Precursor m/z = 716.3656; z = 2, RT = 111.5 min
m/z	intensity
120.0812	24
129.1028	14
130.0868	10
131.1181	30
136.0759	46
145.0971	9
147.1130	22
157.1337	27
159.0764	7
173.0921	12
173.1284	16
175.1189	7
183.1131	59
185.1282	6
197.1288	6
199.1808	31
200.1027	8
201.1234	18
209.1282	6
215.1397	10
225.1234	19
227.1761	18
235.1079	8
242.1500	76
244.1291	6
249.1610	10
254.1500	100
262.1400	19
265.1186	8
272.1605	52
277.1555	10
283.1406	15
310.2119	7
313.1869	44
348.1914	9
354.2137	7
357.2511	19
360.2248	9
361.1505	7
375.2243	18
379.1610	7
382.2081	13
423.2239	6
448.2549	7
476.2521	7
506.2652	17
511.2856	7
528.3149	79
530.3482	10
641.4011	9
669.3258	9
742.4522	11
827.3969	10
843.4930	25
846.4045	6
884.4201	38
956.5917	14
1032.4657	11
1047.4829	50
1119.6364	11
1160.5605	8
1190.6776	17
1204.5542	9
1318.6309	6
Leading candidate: LSAIYGGTYMLDK
Confidence: 99%
Competing matches: none
PTMs: none
Calculated monoisotopic mass: 1430.7116 Da
Matched intensity: 50%
Bond coverage: 11 of 12
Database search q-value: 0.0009
From protein: Rab GDP dissociation inhibitor (gdi-1, Q2V4S2)
Protein positions: 242-254
Organism: Caenorhabditis elegans
Interpreted peaks:
120.0812	24	unassigned
129.1028	14	y1-H2O
130.0868	10	y1-NH3
131.1181	30	unassigned
136.0759	46	immonium Y
145.0971	9	unassigned
147.1130	22	y1
157.1337	27	internal AI-CO
159.0764	7	internal SA
173.0921	12	unassigned
173.1284	16	a2
175.1189	7	unassigned
183.1131	59	b2-H2O
185.1282	6	internal AI
197.1288	6	unassigned
199.1808	31	unassigned
200.1027	8	unassigned
201.1234	18	b2
209.1282	6	unassigned
215.1397	10	unassigned
225.1234	19	unassigned
227.1761	18	unassigned
235.1079	8	unassigned
242.1500	76	unassigned
244.1291	6	y2-H2O
249.1610	10	internal IY-CO
254.1500	100	b3-H2O
262.1400	19	y2
265.1186	8	internal TY
272.1605	52	b3
277.1555	10	internal IY
283.1406	15	unassigned
310.2119	7	unassigned
313.1869	44	unassigned
348.1914	9	internal AIY
354.2137	7	unassigned
357.2511	19	unassigned
360.2248	9	unassigned
361.1505	7	unassigned
375.2243	18	y3
379.1610	7	internal YGGT
382.2081	13	unassigned
423.2239	6	unassigned
448.2549	7	unassigned
476.2521	7	unassigned
506.2652	17	y4
511.2856	7	unassigned
528.3149	79	unassigned
530.3482	10	unassigned
641.4011	9	unassigned
669.3258	9	y5
742.4522	11	unassigned
827.3969	10	y7
843.4930	25	unassigned
846.4045	6	unassigned
884.4201	38	y8
956.5917	14	unassigned
1032.4657	11	unassigned
1047.4829	50	y9
1119.6364	11	unassigned
1160.5605	8	y10
1190.6776	17	unassigned
1204.5542	9	unassigned
1318.6309	6	y12

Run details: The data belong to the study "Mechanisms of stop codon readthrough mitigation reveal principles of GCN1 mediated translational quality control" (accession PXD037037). The study covers Caenorhabditis elegans and Homo sapiens. The peptides result from digestion with trypsin. Precursors were fragmented using HCD; instrument: Q Exactive HF.